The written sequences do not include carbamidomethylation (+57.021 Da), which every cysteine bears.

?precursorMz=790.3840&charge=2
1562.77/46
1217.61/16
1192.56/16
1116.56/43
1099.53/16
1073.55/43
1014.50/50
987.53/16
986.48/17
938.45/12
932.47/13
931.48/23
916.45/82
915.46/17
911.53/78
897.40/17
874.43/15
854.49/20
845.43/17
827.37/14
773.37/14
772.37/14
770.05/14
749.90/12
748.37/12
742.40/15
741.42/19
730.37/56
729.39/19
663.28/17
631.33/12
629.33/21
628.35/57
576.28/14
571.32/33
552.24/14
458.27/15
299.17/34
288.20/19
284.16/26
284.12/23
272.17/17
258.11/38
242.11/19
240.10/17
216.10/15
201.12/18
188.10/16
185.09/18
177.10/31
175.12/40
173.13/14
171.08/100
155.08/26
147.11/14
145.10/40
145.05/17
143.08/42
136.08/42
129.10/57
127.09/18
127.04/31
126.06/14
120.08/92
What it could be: {"QSFTTVADTPEN[+0.9840]LR": "good, 90%"}
Mods: deamidation on N12; Share of listed intensity explained: 24%; Bonds covered: 8 of 13; Residues whose order the peaks leave open: Q1-S2, T5-V6, A7-D8, P10-N12
Matched peaks: 120.08 = immonium F; 175.12 = y1; 188.10 = a2; 216.10 = b2; 288.20 = y2; 629.33 = y5; 730.37 = y6; 916.45 = y8; 1099.53 = y10-NH3; 1116.56 = y10; 1217.61 = y11

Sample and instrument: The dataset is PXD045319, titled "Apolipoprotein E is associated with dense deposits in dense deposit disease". The biological source of the sample is Homo sapiens. Sample details: material: laser-microdissected glomeruli (FFPE kidney biopsy). The peptides come from proteins digested with trypsin.